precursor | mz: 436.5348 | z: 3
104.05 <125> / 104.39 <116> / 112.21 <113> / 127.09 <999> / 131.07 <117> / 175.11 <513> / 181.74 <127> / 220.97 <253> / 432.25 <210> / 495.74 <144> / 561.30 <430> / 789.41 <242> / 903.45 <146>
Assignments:
m/z 104.05: imm M
m/z 432.25: y3
m/z 495.74: y8 2+
m/z 561.30: y4
m/z 789.41: y6
m/z 903.45: y7
First choice: AMDSNDIEKER
Probability correct: 99%
PTMs: none | Formula: C51H86N16O22S | Calculated monoisotopic mass: 1306.5823 Da | Error: +0.2 ppm | Explained intensity: 37% | Backbone bonds with an ion: 5 of 10 | Source protein: Large ribosomal subunit assembly factor BipA (bipA, A0A0H2ZQ39) | Location: 45-55

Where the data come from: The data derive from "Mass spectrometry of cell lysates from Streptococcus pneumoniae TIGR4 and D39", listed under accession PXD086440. Species in the dataset: Streptococcus pneumoniae TIGR4 and Streptococcus pneumoniae D39. Enzymatic digestion was performed using trypsin. Run on Q Exactive HF.